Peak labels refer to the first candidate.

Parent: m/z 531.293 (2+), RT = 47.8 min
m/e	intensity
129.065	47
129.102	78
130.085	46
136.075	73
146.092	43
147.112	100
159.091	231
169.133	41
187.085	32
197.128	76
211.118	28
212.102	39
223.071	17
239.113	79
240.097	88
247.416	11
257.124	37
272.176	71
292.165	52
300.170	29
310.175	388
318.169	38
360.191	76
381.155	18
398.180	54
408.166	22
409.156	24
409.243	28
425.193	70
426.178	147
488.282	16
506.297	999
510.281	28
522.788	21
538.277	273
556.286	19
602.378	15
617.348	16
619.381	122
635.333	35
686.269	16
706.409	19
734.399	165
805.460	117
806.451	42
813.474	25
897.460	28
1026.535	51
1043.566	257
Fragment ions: y1-H2O 129.102, y1-NH3 130.085, imm. Y 136.075, y1 147.112, imm. W 159.091, PV-CO internal 169.133, PV internal 197.128, b2-H2O 239.113, b2-NH3 240.097, b2 257.124, WI-CO internal 272.176, y2-H2O 292.165, WI internal 300.170, y2 310.175, PVY internal 360.191, y3 409.243, b3-H2O 425.193, b3-NH3 426.178, y4-H2O 488.282, y4 506.297, b4-H2O 538.277, b4 556.286, y5 619.381, b5-H2O 635.333, b6-H2O 734.399, y6 805.460, b7-H2O 897.460
Candidate: QQWIPVYK
Conf.: 0.99
Modifications: none
Calculated mass: 1060.5706 Da
Share of listed intensity explained: 80%
Bond coverage: 6 of 7
Protein: 2,3-bisphosphoglycerate-dependent phosphoglycerate mutase (gpmA, P65708)
Position in protein: 74-81
Taxon: Staphylococcus aureus
Measured neutral mass: 1060.571 Da
Stretches of unproven order: none

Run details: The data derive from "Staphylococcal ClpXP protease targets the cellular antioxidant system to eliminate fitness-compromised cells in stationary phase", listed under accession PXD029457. Organism(s): Staphylococcus aureus. enzyme=trypsin. Instrument: Orbitrap Fusion Lumos.